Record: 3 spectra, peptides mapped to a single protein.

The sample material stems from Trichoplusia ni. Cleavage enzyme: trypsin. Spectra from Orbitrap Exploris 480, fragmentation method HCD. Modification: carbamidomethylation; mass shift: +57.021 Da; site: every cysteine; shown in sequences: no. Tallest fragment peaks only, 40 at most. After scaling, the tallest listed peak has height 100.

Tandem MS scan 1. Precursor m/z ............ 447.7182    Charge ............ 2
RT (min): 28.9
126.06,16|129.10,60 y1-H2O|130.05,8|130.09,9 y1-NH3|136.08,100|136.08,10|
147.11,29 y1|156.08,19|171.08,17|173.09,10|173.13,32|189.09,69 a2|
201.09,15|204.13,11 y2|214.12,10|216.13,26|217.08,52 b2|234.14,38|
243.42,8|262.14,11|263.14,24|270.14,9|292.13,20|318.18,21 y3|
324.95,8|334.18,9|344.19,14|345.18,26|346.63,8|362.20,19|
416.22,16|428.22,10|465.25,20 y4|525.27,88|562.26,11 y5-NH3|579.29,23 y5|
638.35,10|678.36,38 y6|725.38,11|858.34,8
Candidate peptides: {"SEVNFNGK": "99%"}

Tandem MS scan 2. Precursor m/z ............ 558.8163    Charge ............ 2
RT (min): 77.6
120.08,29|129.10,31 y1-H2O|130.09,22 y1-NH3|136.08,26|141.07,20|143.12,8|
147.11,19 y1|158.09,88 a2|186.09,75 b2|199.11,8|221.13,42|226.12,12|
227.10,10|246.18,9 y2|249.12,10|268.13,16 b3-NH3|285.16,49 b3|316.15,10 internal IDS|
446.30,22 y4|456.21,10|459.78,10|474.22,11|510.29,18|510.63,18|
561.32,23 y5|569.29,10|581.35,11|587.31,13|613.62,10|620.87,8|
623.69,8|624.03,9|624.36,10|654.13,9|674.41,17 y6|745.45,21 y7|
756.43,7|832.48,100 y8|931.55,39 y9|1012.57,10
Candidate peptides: {"NAVSAIDSLVK": "99%"}

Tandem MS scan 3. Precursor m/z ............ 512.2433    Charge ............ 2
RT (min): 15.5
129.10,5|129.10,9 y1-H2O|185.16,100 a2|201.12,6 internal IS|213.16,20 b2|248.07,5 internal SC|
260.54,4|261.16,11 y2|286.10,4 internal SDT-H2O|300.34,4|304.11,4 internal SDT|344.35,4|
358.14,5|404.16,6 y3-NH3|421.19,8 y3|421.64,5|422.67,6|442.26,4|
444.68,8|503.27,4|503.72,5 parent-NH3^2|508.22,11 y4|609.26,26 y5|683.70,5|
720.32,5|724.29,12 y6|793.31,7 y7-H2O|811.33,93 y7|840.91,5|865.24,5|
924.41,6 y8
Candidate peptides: {"VISDTSCNK": "99%"}

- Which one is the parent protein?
  Titin homolog (LOC113500926, A0A7E5WB68).